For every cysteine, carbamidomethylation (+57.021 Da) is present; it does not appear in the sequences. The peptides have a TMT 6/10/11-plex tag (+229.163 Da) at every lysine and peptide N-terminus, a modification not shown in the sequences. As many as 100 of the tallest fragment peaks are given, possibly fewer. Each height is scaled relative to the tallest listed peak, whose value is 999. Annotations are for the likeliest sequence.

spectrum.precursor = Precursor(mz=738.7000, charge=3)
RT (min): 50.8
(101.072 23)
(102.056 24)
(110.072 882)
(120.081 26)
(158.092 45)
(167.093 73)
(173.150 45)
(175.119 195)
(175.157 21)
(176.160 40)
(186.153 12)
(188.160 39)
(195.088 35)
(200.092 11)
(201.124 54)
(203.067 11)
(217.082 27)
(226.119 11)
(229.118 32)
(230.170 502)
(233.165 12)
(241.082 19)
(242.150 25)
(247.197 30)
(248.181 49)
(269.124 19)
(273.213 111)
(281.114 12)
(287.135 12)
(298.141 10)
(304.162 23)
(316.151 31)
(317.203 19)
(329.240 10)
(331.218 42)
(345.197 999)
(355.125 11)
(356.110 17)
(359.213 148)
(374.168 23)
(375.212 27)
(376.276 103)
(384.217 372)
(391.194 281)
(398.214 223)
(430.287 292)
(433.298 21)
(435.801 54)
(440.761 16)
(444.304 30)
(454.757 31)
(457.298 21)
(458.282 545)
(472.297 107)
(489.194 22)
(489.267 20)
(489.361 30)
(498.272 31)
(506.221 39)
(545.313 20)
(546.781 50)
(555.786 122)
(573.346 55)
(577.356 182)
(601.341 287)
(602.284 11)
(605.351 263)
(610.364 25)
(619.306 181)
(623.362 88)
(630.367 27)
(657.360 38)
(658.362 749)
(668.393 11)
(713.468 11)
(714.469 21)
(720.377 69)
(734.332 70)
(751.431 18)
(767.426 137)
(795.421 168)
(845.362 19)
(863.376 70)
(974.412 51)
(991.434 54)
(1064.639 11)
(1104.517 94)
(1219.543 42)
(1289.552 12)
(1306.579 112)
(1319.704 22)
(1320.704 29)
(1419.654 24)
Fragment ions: y1 at 175.119; y2 at 304.162; y3 at 391.194; y4 at 506.221; y5 at 619.306; y6 at 734.332; y7 at 863.376; y8 at 991.434; y9 at 1104.517; y10 at 1219.543; y11 at 1306.579; y12 at 1419.654; b1 at 359.213; b2 at 472.297; b3 at 601.341; b4 at 658.362; b5 at 795.421; b5^2 at 398.214; b6^2 at 454.757; b7^2 at 498.272; b8^2 at 555.786; y1-17 at 158.092; y2-17 at 287.135; y3-17 at 374.168; y4-17 at 489.194; y5-17 at 602.284; y7-18 at 845.362; y8-17 at 974.412; y11-17 at 1289.552; b7-18^2 at 489.267; b8-18^2 at 546.781; a1 at 331.218; a2 at 444.304; a3 at 573.346; a4 at 630.367; a5 at 767.426; internal GH-28 at 167.093; internal GH at 195.088; internal IS at 201.124; internal SD at 203.067; internal SE at 217.082; internal DL at 229.118; internal LQ at 242.150; internal ISD-18 at 298.141; internal ISD at 316.151; imm Q at 101.072; imm E at 102.056; imm H at 110.072; whole tag at 230.170
Proposed peptide: ELEGHISDLQEDLDSER
Confidence in the match: very high
Monoisotopic mass: 2213.0651 Da; Precursor mass error: +5.9 ppm; Bonds covered: 16 of 16; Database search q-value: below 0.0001; Protein: Myosin-11 (Myh11, O08638); Neutral mass: 2213.078 Da; Order not shown by the fragments: none

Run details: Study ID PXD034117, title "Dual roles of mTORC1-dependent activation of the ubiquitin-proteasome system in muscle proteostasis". Source species: Mus musculus. Sample details: material: skeletal muscle. Digestion of the proteins employed trypsin. Analysis was carried out on Q Exactive HF.